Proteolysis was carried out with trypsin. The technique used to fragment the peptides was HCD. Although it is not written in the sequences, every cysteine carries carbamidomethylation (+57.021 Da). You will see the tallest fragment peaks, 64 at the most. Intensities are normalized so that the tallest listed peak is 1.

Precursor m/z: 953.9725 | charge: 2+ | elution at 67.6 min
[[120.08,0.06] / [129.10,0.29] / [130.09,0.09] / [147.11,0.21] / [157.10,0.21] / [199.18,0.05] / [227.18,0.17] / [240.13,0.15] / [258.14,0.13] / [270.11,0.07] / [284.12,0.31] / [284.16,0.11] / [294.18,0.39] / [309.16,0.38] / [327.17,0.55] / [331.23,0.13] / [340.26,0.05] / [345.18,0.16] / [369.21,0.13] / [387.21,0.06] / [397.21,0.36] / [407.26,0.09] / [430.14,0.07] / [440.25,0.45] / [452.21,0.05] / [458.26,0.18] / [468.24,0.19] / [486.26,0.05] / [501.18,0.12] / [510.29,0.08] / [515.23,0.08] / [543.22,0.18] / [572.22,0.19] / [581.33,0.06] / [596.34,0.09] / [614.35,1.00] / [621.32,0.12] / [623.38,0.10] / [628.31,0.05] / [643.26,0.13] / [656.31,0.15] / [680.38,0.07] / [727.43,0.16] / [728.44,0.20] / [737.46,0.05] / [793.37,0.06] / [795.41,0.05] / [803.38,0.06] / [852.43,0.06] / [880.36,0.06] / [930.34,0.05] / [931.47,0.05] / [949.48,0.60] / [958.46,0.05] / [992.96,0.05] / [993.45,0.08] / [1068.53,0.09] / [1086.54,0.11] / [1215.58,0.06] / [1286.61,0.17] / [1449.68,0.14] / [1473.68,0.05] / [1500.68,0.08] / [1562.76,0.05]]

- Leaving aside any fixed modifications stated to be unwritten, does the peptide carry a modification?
  Affirmative: carbamylation on the N-terminus.

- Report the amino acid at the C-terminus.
  Lysine, K.

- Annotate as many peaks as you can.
  120.08 -> imm. F, 129.10 -> a1, 130.09 -> y1-NH3, 147.11 -> y1, 157.10 -> b1, 199.18 -> int(LI-CO), 227.18 -> int(LI), 240.13 -> b2-H2O, 258.14 -> b2, 270.11 -> int(PGD), 294.18 -> y2, 327.17 -> b3-H2O, 345.18 -> b3, 387.21 -> int(CLI), 407.26 -> y3, 430.14 -> int(PGDC), 440.25 -> b4-H2O, 458.26 -> b4, 543.22 -> int(PGDCL), 621.32 -> b5, 656.31 -> int(PGDCLI), 680.38 -> y5, 795.41 -> y6, 852.43 -> y7, 931.47 -> y8-H2O, 949.48 -> y8, 958.46 -> b8, 1068.53 -> y9-H2O, 1086.54 -> y9, 1215.58 -> y10, 1286.61 -> y11, 1449.68 -> y12, 1500.68 -> b13, 1562.76 -> y13

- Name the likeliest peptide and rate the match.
  [+43.0058]-LTSLYAEHPGDCLIFK
Estimated confidence: 0.99
Next best: none found

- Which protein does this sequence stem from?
  Mitotic spindle assembly checkpoint protein MAD1 (MAD1L1, Q9Y6D9), residues 651 to 666.

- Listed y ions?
  y1, y2, y3, y5, y6, y7, y8, y9, y10, y11, y12 and y13.

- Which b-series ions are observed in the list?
  b1, b2, b3, b4, b5, b8 and b13.

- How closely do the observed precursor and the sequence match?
  theoretical_mz=953.9720; error=+0.5 ppm.